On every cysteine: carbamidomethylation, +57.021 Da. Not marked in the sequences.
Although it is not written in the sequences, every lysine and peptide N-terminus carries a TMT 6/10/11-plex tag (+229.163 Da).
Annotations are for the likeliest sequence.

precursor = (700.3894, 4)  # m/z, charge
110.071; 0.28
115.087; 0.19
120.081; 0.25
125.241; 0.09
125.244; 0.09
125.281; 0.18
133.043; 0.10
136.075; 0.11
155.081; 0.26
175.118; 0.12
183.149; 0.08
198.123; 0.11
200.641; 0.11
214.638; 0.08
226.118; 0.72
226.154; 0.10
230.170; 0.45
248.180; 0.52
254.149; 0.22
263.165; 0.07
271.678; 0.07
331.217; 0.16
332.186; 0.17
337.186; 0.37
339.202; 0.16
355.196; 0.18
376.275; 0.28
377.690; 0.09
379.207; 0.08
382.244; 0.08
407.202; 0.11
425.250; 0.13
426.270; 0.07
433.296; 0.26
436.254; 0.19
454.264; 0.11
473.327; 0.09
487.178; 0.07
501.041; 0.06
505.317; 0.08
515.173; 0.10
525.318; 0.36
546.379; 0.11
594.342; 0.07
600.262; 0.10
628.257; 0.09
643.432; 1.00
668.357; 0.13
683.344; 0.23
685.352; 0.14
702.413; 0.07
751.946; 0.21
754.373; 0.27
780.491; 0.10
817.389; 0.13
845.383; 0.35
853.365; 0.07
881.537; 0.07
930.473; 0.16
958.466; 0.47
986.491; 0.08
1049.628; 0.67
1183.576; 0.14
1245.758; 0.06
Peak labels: y1 (376.275), y2 (433.296), y3 (546.379), y4 (643.432), y5 (780.491), y6 (881.537), y8 (1049.628), y13 2+ (751.946), b1 (331.217), b3 (525.318), b4 (685.352), b5 (845.383), b6 (958.466), b8 (1183.576), a5 (817.389), a6 (930.473), int. PGV (254.149), int. LPQ (339.202), int. PGVT (355.196), int. PATH (407.202), int. PQIP (436.254), int. PGVTV (454.264), int. PPCC (515.173), int. PPCCL (628.257), imm(H) (110.071), imm(C(cam)) (133.043), tag ion (230.170)
Plausible peptides:
#1 TPPCCLPQIPGVTVPATHPIGK 99%
Mods: only the fixed ones
Calculated mass: 2797.5389 Da
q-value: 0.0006

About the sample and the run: The sample originates from Gadus morhua. Experimental condition: material: liver. Cleavage enzyme: trypsin. Setup: Q Exactive, HCD.